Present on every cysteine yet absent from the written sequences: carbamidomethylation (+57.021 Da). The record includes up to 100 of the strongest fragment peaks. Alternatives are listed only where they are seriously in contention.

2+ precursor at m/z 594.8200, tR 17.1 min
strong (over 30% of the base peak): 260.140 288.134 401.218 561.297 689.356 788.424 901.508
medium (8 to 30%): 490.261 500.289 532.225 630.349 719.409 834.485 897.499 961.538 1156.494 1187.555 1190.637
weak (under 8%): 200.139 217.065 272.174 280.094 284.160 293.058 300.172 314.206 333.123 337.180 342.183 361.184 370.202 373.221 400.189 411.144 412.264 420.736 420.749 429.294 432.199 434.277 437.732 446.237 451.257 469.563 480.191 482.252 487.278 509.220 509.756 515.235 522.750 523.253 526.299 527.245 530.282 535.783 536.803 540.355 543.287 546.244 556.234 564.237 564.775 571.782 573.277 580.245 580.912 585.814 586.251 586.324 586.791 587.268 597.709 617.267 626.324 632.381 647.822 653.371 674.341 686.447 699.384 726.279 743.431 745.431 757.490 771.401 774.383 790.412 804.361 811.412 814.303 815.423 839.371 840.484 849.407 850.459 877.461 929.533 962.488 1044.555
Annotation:
| m/z | ion |
|---|---|
| 490.261 | y4 |
| 561.297 | y5 |
| 689.356 | y6 |
| 788.424 | y7 |
| 901.508 | y8 |
| 451.257 | y8++ |
| 288.134 | b2 |
| 401.218 | b3 |
| 500.289 | b4 |
| 699.384 | b6 |
| 543.287 | y5-H2O |
| 771.401 | y7-NH3 |
| 535.783 | y9-NH3++ |
| 260.140 | a2 |
| 373.221 | a3 |
| 585.814 | parent-H2O++ |
| 272.174 | int WL-CO |
| 300.172 | int WL |
Possible peptides:
1) TWLVQAEVSR - 99%
Modified residues: none; Theoretical neutral mass: 1187.6299 Da; Precursor error: -3.7 ppm; Backbone bonds with an ion: 5 of 9; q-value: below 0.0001; Measured neutral mass: 1187.625 Da

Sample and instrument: The sample derives from Akkermansia muciniphila ATCC BAA-835. The sample: strain: ATCC BAA-835; treatment: monoculture; medium: BHI base medium; material: cell pellet; time: 24 h. The peptides come from proteins digested with trypsin. Note that the instrument was timsTOF Pro.